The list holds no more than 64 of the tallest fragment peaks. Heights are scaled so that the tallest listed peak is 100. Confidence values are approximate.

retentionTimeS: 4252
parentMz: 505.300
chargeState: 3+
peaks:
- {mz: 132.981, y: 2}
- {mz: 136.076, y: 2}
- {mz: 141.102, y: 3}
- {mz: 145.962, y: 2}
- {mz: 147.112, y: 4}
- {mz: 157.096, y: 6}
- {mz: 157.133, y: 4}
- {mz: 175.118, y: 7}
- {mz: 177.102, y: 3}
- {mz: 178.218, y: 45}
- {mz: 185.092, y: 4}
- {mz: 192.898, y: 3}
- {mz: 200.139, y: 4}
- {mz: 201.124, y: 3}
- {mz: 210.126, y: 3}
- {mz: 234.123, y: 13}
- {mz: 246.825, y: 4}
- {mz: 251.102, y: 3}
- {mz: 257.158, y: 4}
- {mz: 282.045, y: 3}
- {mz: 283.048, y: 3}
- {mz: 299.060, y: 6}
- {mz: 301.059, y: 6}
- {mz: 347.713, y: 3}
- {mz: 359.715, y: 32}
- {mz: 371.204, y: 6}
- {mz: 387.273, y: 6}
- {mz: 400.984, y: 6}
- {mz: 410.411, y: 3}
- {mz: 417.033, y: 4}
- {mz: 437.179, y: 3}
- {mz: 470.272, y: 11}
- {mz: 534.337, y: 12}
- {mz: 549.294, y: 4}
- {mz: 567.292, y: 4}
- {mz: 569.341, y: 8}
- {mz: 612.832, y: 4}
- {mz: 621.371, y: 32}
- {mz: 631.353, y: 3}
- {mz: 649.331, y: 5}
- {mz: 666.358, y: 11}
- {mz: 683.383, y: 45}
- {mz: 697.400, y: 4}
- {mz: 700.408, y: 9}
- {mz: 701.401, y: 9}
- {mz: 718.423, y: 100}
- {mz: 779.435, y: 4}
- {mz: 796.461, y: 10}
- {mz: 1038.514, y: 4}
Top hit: K(+114.04)QVVNIPSFIVR - high, 99%
Mods: a diglycine remnant of ubiquitin on K1
Elemental formula: C69H116N20O18
Share of listed intensity explained: 67%
Protein: Small ribosomal subunit protein uS4 (RPS9, P46781)
Position in protein: 139-150
Annotation: {"175.118": "y_1", "387.273": "y_3", "534.337": "y_4", "621.371": "y_5", "718.423": "y_6", "359.715": "y_6++", "371.204": "b_2", "470.272": "b_3", "569.341": "b_4", "683.383": "b_5", "796.461": "b_6", "257.158": "y_2-NH3", "700.408": "y_6-H2O", "701.401": "y_6-NH3", "177.102": "b_2-H2O++", "666.358": "b_5-NH3", "779.435": "b_6-NH3", "157.096": "internal-PS-CO", "185.092": "internal-PS"}

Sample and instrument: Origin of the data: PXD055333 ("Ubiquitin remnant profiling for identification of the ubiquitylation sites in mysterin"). Species sampled: Homo sapiens. Recorded for this sample: strain: HEK293T; material: cells; genotype: mysterin wild type overexpression; extract: K-ε-GG ubiquitin remnant peptide enrichment. The proteins were cleaved with trypsin. Mass spectrometer Orbitrap Fusion Lumos, fragmentation HCD.